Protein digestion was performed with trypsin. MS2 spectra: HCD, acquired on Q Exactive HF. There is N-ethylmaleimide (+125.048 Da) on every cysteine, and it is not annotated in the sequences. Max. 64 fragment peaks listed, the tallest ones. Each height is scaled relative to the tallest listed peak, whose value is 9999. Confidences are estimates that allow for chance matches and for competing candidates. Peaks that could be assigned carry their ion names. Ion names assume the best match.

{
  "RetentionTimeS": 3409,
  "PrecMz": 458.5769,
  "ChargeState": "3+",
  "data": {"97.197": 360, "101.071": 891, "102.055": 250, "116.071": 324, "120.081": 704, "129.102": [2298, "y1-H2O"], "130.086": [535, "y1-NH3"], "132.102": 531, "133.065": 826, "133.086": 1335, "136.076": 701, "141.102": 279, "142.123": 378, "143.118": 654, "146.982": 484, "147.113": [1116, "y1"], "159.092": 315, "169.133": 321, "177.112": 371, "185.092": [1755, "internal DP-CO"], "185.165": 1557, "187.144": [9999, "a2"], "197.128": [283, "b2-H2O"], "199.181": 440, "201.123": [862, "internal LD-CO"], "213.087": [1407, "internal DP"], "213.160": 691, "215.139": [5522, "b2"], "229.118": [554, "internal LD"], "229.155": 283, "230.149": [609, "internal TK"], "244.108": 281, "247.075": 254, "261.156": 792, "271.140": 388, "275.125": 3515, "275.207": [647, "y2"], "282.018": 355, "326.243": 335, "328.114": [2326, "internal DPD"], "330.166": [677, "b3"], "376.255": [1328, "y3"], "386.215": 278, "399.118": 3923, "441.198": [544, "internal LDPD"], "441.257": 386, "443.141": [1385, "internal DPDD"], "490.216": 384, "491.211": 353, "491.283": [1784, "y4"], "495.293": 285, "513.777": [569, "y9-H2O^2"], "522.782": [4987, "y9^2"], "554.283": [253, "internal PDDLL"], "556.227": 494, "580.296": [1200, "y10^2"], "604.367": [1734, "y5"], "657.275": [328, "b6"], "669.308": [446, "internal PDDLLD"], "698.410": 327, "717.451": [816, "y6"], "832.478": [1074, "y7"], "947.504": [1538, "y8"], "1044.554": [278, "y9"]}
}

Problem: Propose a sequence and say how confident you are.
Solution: TLDPDDLLDTKK
Estimated confidence: 99%

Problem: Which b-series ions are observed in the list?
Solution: b2, b3 and b6.

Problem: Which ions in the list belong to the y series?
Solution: y1, y2, y3, y4, y5, y6, y7, y8, y9 and y10.

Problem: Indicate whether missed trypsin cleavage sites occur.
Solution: 1 altogether: after K11.